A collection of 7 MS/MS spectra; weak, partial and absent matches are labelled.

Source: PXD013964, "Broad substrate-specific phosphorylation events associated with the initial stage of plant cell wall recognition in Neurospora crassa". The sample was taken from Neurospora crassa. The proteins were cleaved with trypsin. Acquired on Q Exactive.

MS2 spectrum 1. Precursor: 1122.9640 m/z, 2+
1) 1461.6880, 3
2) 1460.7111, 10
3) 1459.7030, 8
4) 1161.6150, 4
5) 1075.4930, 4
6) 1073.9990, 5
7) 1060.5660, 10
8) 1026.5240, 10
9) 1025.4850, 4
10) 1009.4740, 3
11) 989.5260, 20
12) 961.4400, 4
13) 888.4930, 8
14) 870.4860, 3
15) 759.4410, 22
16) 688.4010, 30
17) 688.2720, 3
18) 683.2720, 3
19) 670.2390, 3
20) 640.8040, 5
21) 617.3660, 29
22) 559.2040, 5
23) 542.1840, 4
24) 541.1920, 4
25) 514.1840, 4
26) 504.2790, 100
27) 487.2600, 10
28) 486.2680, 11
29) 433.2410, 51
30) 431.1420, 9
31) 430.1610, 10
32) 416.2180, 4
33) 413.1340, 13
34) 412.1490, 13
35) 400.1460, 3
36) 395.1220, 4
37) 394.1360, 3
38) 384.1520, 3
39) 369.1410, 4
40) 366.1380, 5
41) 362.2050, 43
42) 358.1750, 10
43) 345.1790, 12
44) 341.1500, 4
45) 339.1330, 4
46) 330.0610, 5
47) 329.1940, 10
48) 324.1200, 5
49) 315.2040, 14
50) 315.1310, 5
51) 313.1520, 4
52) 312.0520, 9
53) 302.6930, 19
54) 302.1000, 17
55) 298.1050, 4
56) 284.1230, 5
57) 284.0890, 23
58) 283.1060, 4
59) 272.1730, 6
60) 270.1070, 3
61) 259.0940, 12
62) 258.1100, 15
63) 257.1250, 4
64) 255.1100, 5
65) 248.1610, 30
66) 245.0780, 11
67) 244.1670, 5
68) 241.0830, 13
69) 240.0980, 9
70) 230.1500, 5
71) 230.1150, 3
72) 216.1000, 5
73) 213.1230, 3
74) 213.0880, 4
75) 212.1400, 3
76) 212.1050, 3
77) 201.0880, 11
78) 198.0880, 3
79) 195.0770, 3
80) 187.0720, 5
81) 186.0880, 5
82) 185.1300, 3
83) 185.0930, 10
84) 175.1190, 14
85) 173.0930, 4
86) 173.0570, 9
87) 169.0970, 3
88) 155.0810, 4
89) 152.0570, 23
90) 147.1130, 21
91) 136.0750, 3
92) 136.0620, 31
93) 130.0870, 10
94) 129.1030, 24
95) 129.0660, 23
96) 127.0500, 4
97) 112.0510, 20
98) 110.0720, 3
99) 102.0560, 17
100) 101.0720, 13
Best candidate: GAEGDEEGGS(ph)DTATEAAIAANTK
Confidence: 95%
Intensity explained: 69%
Peak labels: 147.1130 [y1] | 248.1610 [y2] | 362.2050 [y3] | 433.2410 [y4] | 504.2790 [y5] | 617.3660 [y6] | 688.4010 [y7] | 759.4410 [y8] | 888.4930 [y9] | 989.5260 [y10] | 1060.5660 [y11] | 1161.6150 [y12] | 129.0660 [b2] | 258.1100 [b3] | 315.1310 [b4] | 430.1610 [b5] | 559.2040 [b6] | 129.1030 [y1-H2O] | 130.0870 [y1-NH3] | 230.1500 [y2-H2O] | 345.1790 [y3-NH3] | 416.2180 [y4-NH3] | 486.2680 [y5-H2O] | 487.2600 [y5-NH3] | 1459.7030 [y16-H3PO4] | 240.0980 [b3-H2O] | 412.1490 [b5-H2O] | 541.1920 [b6-H2O] | 670.2390 [b7-H2O] | 101.0720 [a2] | 230.1150 [a3] | 155.0810 [internal-TA-H2O] | 173.0570 [internal-GD] | 173.0930 [internal-TA] | 185.1300 [internal-AI] | 186.0880 [internal-AN] | 187.0720 [internal-EG] | 198.0880 [internal-NT-H2O] | 201.0880 [internal-AE] | 216.1000 [internal-NT] | 241.0830 [internal-EE-H2O] | 245.0780 [internal-DE] | 257.1250 [internal-AAN] | 259.0940 [internal-EE] | 284.0890 [internal-EGD-H2O] | 302.1000 [internal-EGD] | 358.1750 [internal-AANT] | 431.1420 [internal-EGDE] | 102.0560 [immonium E] | 1460.7111 [y16-H3PO4 13C]

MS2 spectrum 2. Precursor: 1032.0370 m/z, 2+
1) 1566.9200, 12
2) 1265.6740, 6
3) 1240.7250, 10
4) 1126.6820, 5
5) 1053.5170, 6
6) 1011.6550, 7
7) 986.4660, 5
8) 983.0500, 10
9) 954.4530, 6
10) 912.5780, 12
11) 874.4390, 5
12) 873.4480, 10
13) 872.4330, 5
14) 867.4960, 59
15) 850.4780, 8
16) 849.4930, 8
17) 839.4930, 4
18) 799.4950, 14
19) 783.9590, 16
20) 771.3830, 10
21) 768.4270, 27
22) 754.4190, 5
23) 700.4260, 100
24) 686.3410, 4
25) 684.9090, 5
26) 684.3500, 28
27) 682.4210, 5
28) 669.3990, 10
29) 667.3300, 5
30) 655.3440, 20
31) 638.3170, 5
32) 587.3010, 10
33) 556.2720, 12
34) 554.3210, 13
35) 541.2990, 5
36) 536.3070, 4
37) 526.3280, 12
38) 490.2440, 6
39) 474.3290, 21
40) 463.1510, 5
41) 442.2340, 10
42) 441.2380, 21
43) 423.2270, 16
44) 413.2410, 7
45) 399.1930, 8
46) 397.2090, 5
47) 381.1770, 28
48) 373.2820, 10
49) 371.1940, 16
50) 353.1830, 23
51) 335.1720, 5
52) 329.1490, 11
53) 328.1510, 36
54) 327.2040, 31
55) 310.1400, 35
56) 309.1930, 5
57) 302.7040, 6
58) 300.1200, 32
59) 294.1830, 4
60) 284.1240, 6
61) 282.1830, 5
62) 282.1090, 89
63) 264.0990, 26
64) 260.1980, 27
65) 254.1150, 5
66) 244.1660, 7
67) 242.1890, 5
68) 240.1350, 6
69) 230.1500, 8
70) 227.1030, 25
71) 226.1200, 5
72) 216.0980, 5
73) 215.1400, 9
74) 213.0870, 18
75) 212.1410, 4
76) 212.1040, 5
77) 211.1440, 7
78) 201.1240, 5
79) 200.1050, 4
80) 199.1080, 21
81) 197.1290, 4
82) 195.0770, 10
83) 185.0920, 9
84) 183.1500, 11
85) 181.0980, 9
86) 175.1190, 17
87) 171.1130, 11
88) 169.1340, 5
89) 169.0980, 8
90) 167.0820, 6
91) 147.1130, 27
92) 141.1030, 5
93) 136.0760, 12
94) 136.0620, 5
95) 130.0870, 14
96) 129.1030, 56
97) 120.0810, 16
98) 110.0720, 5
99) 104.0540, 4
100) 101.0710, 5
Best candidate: (ac)-S(ph)TSVPTKNDVLVPETLLK
Confidence: 50%
Not ruled out: (ac)-STS(ph)VPTKNDVLVPETLLK, probability 25%; (ac)-ST(ph)SVPTKNDVLVPETLLK, probability 20%
The site of the modification is ambiguous.
Peak labels (first sequence): 147.1130 [y1] | 260.1980 [y2] | 373.2820 [y3] | 474.3290 [y4] | 700.4260 [y6] | 799.4950 [y7] | 912.5780 [y8] | 1011.6550 [y9] | 1126.6820 [y10] | 1240.7250 [y11] | 684.9090 [y12(2+)] | 1566.9200 [y14] | 783.9590 [y14(2+)] | 129.1030 [y1-H2O] | 130.0870 [y1-NH3] | 242.1890 [y2-H2O] | 682.4210 [y6-H2O] | 213.0870 [b2-H3PO4] | 300.1200 [b3-H3PO4] | 399.1930 [b4-H3PO4] | 954.4530 [b9-H3PO4] | 1053.5170 [b10-H3PO4] | 1265.6740 [b12-H3PO4] | 983.0500 [parent-H3PO4(2+)] | 309.1930 [internal-PTK-H2O] | 310.1400 [internal-PET-H2O] | 327.2040 [internal-PTK] | 328.1510 [internal-PET] | 329.1490 [internal-NDV] | 441.2380 [internal-PETL] | 442.2340 [internal-NDVL] | 554.3210 [internal-PETLL] | 556.2720 [internal-PTKND] | 655.3440 [internal-PTKNDV]

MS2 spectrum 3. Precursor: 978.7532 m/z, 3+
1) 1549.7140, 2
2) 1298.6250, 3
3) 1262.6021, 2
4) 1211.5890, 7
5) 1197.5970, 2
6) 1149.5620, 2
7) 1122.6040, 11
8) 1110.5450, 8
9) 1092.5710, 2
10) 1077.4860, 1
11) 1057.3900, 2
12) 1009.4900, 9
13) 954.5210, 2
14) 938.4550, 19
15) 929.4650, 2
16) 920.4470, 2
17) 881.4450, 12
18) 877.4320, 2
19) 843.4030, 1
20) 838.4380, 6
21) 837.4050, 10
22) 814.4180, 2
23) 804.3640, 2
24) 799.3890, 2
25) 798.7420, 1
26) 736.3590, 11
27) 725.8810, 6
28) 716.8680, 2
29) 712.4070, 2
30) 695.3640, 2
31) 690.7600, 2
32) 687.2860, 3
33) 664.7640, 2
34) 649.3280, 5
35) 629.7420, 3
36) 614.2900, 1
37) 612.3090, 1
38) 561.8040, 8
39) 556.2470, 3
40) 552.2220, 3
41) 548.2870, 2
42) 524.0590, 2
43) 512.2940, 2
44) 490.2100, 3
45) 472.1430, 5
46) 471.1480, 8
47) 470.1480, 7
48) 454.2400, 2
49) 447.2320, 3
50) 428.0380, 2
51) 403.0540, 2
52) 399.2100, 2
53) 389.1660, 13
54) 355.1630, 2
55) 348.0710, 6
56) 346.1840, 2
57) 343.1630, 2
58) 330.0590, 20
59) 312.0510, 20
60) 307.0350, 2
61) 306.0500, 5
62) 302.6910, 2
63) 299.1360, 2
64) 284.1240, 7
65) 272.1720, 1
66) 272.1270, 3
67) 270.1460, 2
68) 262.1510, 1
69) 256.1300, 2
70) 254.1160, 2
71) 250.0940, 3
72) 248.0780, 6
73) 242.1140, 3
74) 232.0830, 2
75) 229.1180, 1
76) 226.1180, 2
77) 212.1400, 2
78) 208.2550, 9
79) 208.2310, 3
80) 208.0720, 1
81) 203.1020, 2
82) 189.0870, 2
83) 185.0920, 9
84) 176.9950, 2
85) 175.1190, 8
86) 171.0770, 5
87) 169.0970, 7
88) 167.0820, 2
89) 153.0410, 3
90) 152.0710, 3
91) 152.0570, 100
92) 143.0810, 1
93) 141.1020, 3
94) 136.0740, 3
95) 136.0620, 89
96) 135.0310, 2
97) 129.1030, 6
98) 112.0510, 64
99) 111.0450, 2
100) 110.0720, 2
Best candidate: DRSNTMTTSTTS(ph)ATTSTTATTSTTTGNR
Confidence: 10%
Not ruled out: DRSNTMTTSTTSAT(ph)TSTTATTSTTTGNR, probability 10%; DRS(ph)NTMTTSTTSATTSTTATTSTTTGNR, probability 10%; DRSNT(ph)MTTSTTSATTSTTATTSTTTGNR, probability 10%
The site of the modification is ambiguous.
Peak labels (first sequence): 175.1190 [y1] | 346.1840 [y3] | 447.2320 [y4] | 649.3280 [y6] | 736.3590 [y7] | 837.4050 [y8] | 938.4550 [y9] | 1009.4900 [y10] | 1110.5450 [y11] | 1211.5890 [y12] | 1298.6250 [y13] | 920.4470 [y9-H2O] | 556.2470 [b5-H2O] | 687.2860 [b6-H2O]

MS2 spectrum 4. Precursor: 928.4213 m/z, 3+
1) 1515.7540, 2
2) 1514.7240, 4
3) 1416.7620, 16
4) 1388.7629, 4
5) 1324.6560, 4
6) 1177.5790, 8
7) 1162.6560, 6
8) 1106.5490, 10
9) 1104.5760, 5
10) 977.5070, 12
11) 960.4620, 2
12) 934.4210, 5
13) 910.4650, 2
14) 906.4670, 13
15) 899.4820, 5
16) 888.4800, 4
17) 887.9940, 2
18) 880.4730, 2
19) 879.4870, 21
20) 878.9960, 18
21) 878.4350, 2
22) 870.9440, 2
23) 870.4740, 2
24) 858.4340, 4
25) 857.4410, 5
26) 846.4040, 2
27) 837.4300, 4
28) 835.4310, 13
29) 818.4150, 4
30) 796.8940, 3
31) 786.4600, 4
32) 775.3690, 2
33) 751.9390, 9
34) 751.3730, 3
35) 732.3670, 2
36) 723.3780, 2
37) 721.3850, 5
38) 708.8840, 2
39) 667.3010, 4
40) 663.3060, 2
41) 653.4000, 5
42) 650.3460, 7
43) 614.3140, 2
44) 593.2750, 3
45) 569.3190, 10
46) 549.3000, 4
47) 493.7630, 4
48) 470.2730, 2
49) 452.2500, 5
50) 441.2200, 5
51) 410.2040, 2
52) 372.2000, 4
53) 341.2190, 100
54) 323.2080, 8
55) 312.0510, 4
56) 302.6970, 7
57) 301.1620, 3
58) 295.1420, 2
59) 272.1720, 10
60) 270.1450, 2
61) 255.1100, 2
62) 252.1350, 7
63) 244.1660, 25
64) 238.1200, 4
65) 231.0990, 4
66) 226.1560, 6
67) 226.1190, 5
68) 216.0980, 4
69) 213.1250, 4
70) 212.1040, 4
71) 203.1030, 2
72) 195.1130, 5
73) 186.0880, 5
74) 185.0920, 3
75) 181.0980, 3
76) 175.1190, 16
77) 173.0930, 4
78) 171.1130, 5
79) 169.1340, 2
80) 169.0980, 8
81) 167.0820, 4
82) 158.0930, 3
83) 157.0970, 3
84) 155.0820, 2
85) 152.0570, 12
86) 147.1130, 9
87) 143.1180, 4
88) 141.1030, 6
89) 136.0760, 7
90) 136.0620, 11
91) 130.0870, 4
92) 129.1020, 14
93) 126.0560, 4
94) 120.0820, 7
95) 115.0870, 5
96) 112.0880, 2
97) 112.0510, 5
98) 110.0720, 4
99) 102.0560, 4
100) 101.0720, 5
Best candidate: SGRAS(ph)KPST(ph)PATGTFAEAANATTTTAR
Confidence: 50%
Not ruled out: SGRAS(ph)KPS(ph)TPATGTFAEAANATTTTAR, probability 25%; SGRAS(ph)KPSTPATGT(ph)FAEAANATTTTAR, probability 5%; SGRAS(ph)KPSTPAT(ph)GTFAEAANATTTTAR, probability 5%
The site of the modification is ambiguous.
Peak labels (first sequence): 175.1190 [y1] | 549.3000 [y5] | 650.3460 [y6] | 721.3850 [y7] | 835.4310 [y8] | 906.4670 [y9] | 977.5070 [y10] | 1106.5490 [y11] | 1177.5790 [y12] | 1324.6560 [y13] | 301.1620 [b3] | 372.2000 [b4] | 667.3010 [b6] | 158.0930 [y1-NH3] | 818.4150 [y8-NH3] | 960.4620 [y10-NH3] | 441.2200 [b5-H3PO4] | 569.3190 [b6-H3PO4] | 934.4210 [b9-H3PO4] | 252.1350 [internal-PAT-H2O] | 270.1450 [internal-PAT] | 102.0560 [immonium E] | 112.0880 [immonium R-NH3] | 120.0820 [immonium F]

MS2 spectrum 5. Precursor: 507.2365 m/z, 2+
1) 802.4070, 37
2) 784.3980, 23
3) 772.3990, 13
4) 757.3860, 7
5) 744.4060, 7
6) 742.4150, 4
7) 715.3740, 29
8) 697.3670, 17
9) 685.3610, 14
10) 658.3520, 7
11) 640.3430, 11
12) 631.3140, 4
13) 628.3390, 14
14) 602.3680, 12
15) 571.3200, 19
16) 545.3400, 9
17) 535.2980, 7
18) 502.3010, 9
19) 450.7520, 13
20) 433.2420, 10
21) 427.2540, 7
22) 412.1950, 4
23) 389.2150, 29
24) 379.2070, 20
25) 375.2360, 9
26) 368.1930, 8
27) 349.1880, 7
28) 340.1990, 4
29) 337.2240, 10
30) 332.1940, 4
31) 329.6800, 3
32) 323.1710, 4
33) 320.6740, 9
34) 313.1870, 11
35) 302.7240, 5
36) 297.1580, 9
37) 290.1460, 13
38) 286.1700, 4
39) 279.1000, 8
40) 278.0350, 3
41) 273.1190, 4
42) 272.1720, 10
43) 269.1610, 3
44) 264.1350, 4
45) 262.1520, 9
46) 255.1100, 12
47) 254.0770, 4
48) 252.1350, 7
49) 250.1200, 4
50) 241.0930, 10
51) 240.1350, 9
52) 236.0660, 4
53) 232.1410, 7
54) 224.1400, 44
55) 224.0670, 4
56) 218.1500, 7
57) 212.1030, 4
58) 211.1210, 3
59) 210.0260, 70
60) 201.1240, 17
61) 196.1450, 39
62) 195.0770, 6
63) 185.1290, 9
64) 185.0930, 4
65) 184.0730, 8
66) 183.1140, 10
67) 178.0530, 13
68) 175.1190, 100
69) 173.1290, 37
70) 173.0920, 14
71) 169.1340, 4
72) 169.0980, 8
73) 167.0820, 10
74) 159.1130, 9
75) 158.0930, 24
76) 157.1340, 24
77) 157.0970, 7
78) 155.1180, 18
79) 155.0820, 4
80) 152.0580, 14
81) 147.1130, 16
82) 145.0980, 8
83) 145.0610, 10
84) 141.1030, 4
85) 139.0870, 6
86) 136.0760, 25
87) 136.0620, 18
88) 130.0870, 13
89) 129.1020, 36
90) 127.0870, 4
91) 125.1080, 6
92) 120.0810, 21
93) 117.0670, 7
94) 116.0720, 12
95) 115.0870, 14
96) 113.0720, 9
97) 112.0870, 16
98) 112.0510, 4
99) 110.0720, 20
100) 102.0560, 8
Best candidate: LSGSS(ph)LVDR
Confidence: 90%
Not ruled out: LSGS(ph)SLVDR, probability 10%
The site of the modification is ambiguous.
Intensity explained: 28%
Peak labels (first sequence): 175.1190 [y1] | 290.1460 [y2] | 389.2150 [y3] | 502.3010 [y4] | 201.1240 [b2] | 158.0930 [y1-NH3] | 273.1190 [y2-NH3] | 571.3200 [y5-H3PO4] | 658.3520 [y6-H3PO4] | 329.6800 [y6-H3PO4(2+)] | 715.3740 [y7-H3PO4] | 802.4070 [y8-H3PO4] | 183.1140 [b2-H2O] | 240.1350 [b3-H2O] | 173.1290 [a2] | 112.0870 [immonium R-NH3]

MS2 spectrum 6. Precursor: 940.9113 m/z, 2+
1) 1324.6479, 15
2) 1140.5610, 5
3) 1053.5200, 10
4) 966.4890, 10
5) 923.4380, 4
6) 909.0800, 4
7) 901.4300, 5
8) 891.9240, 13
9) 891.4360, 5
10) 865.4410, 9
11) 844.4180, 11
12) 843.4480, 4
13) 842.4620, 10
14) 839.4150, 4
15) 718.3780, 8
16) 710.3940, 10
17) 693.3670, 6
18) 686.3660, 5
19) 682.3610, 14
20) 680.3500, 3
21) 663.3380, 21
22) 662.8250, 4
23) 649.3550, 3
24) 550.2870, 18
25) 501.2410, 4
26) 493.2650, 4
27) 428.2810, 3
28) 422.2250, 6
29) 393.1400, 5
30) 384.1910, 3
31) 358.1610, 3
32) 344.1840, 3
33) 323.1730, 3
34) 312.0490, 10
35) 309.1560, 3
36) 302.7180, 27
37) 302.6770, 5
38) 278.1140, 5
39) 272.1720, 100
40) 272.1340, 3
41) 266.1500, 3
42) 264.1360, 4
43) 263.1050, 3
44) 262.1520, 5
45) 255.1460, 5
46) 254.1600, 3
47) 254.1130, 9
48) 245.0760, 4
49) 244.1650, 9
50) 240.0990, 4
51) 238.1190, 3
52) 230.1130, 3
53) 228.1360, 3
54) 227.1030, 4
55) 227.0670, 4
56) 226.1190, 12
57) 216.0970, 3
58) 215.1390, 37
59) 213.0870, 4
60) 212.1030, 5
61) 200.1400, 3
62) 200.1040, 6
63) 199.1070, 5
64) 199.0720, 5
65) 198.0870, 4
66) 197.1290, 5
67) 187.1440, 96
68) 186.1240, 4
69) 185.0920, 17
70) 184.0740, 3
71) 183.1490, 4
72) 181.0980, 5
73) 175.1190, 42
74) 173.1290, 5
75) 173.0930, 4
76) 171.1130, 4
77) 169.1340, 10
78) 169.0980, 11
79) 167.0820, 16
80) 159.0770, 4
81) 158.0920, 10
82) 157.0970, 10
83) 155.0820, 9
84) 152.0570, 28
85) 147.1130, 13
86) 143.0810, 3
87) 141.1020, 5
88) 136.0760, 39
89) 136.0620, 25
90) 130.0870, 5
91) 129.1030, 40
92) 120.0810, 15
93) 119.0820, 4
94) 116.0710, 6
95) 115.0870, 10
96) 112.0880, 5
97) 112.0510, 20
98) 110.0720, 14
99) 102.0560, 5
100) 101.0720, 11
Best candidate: TLEDPSSSTFS(ph)VGASSTK
Confidence: 95%
Intensity explained: 32%
Peak labels: 147.1130 [y1] | 422.2250 [y4] | 493.2650 [y5] | 550.2870 [y6] | 649.3550 [y7] | 215.1390 [b2] | 344.1840 [b3] | 129.1030 [y1-H2O] | 130.0870 [y1-NH3] | 718.3780 [y8-H3PO4] | 865.4410 [y9-H3PO4] | 966.4890 [y10-H3PO4] | 1053.5200 [y11-H3PO4] | 1140.5610 [y12-H3PO4] | 1324.6479 [y14-H3PO4] | 662.8250 [y14-H3PO4(2+)] | 197.1290 [b2-H2O] | 187.1440 [a2] | 891.9240 [parent-H3PO4(2+)] | 198.0870 [internal-GAS-H2O] | 216.0970 [internal-GAS] | 228.1360 [internal-VGA] | 358.1610 [internal-LED] | 102.0560 [immonium E] | 120.0810 [immonium F]

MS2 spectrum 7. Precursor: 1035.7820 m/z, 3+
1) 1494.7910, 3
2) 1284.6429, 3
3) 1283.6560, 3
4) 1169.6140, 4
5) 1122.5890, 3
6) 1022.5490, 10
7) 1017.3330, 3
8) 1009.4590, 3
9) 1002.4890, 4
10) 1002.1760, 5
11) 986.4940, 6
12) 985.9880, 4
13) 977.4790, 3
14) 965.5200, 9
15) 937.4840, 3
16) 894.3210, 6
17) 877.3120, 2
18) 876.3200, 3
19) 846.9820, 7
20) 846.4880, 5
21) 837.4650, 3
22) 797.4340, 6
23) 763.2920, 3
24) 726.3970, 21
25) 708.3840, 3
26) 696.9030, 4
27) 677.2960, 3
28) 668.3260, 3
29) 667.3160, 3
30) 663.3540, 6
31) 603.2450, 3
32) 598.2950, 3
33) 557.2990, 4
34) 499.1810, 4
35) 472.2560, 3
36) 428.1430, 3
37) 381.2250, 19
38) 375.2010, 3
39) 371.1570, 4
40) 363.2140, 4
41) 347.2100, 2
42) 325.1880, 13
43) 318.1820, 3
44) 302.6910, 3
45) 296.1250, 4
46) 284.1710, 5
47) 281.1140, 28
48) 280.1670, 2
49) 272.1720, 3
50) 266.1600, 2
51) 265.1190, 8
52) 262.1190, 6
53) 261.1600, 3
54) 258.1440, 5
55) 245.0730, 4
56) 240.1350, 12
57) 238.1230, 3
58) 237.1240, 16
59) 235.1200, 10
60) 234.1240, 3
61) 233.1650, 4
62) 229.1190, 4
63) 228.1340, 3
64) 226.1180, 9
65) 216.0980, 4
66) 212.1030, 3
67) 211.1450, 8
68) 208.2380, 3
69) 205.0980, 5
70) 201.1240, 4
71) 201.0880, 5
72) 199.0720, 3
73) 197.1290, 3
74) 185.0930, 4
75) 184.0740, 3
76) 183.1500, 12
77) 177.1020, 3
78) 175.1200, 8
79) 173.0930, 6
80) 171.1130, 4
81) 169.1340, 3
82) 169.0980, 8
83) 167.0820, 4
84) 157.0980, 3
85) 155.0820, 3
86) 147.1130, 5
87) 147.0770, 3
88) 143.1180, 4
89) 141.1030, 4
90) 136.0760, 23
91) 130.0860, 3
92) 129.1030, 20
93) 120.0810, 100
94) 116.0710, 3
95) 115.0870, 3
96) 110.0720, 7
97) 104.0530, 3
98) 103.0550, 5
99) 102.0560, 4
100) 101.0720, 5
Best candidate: TYAS(ph)ENDMPSEGSYPINFGPAAPFTPHK
Confidence: 45%
Not ruled out: TYASENDMPSEGS(ph)YPINFGPAAPFTPHK, probability 25%; TYASENDMPS(ph)EGSYPINFGPAAPFTPHK, probability 10%; TYASENDMPSEGSY(ph)PINFGPAAPFTPHK, probability 10%
The site of the modification is ambiguous.
Peak labels (first sequence): 147.1130 [y1] | 284.1710 [y2] | 381.2250 [y3] | 726.3970 [y6] | 797.4340 [y7] | 965.5200 [y9] | 1022.5490 [y10] | 1169.6140 [y11] | 1283.6560 [y12] | 265.1190 [b2] | 129.1030 [y1-H2O] | 130.0860 [y1-NH3] | 266.1600 [y2-H2O] | 363.2140 [y3-H2O] | 708.3840 [y6-H2O] | 763.2920 [b7-H3PO4] | 237.1240 [a2] | 226.1180 [internal-GPA] | 240.1350 [internal-PAA] | 325.1880 [internal-PIN] | 371.1570 [internal-PSEG] | 375.2010 [internal-INF] | 472.2560 [internal-PINF] | 102.0560 [immonium E] | 104.0530 [immonium M] | 110.0720 [immonium H] | 120.0810 [immonium F] | 136.0760 [immonium Y]